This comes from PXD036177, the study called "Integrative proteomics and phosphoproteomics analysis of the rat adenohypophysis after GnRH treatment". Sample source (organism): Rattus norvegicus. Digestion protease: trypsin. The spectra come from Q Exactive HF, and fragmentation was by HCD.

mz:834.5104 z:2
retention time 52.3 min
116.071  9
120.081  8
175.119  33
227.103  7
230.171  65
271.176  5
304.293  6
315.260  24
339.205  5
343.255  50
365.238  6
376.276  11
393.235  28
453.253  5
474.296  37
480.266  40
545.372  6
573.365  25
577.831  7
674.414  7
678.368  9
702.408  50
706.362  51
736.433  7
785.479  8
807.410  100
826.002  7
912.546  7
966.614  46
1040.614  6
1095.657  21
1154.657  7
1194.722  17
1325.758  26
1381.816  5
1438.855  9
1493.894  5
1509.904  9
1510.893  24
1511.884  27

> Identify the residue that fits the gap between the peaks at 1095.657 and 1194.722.
The difference is 99.065, which corresponds to valine (V), residue mass 99.068.

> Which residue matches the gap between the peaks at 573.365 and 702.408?
The spacing of 129.043 matches glutamate (E), whose residue mass is 129.043.

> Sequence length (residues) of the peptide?
Its length is 12 residues.

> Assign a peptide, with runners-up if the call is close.
(+229.16)-LMVEPLQNILIR (confidence 0.99)

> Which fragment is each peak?
- 175.12: y1
- 966.61: y8
- 1095.66: y9
- 1194.72: y10
- 1325.76: y11
- 343.26: b1
- 474.30: b2
- 573.37: b3
- 702.41: b4
- 912.55: b6
- 1040.61: b7
- 1154.66: b8
- 1493.89: b11
- 271.18: y2-17
- 315.26: a1
- 545.37: a3
- 674.41: a4
- 826.00: precursor-17^2
- 227.10: int EP
- 339.21: int PLQ
- 230.17: whole tag

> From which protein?
Cullin 2 (Cul2, D4A0H4), residues 150 to 161 (shared; other genes: 1).

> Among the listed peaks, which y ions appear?
y1, y8, y9, y10 and y11.